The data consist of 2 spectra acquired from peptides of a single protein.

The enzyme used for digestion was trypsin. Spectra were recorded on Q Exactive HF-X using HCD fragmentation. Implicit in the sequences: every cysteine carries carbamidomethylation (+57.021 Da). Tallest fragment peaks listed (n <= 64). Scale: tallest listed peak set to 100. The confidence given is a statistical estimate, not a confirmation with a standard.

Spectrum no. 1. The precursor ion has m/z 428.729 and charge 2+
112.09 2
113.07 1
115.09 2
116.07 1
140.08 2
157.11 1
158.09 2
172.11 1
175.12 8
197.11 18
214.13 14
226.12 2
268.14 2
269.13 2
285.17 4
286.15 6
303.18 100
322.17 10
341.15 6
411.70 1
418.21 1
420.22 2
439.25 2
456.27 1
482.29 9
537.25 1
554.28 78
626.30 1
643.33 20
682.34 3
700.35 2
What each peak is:
- 175.12: y1 +R
- 303.18: y2 +Q
- 418.21: y3 +D
- 643.33: y5 +PQ
- 322.17: y5++
- 214.13: b2 +GR
- 439.25: b4 +PQ
- 554.28: b5 +D
- 682.34: b6 +Q
- 157.11: y1-H2O
- 158.09: y1-NH3
- 285.17: y2-H2O
- 286.15: y2-NH3
- 626.30: y5-NH3
- 197.11: b2-NH3
- 537.25: b5-NH3
- 269.13: b5-NH3++
- 420.22: precursor-NH3++
- 226.12: PQ internal
- 341.15: PQD internal
- 112.09: immonium R-NH3
Potential peptides:
- GRPQDQR - fairly confident, 95%

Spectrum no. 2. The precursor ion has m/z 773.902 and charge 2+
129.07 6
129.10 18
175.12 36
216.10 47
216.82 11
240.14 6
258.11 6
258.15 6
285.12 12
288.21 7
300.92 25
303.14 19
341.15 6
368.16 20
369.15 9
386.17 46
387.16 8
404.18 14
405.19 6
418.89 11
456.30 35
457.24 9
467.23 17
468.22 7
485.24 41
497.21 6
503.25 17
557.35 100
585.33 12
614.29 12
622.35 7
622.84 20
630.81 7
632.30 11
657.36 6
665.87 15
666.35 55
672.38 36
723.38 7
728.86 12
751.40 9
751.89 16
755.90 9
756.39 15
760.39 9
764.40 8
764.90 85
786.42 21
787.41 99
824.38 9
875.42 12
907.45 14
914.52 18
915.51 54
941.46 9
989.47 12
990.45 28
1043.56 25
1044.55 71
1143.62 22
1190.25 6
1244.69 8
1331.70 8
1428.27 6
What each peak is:
- 175.12: y1 +R
- 288.21: y2 +I
- 456.30: y4 +PA
- 557.35: y5 +T
- 672.38: y6 +D
- 787.41: y7 +N[Deamidated]
- 915.51: y8 +K
- 1044.55: y9 +E
- 1143.62: y10 +V
- 1244.69: y11 +T
- 622.84: y11++
- 1331.70: y12 +S
- 666.35: y12++
- 723.38: y13++ +N
- 216.10: b2 +TN
- 303.14: b3 +S
- 404.18: b4 +T
- 503.25: b5 +V
- 632.30: b6 +E
- 760.39: b7 +K
- 875.42: b8 +N[Deamidated]
- 990.45: b9 +D
- 657.36: y12-H2O++
- 285.12: b3-H2O
- 386.17: b4-H2O
- 387.16: b4-NH3
- 485.24: b5-H2O
- 614.29: b6-H2O
- 764.90: precursor-H2O++
- 240.14: EK-H2O internal
- 258.15: EK internal
Potential peptides:
- TNSTVEKN[Deamidated]DTPAIR - confident, 99%

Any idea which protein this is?
Large ribosomal subunit protein uL30 (rpmD, A0A1D2L5G8, Brochothrix thermosphacta).

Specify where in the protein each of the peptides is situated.
GRPQDQR (15-21), TNSTVEKNDTPAIR (32-45).

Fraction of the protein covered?
They cover 21 of 60 residues (35%).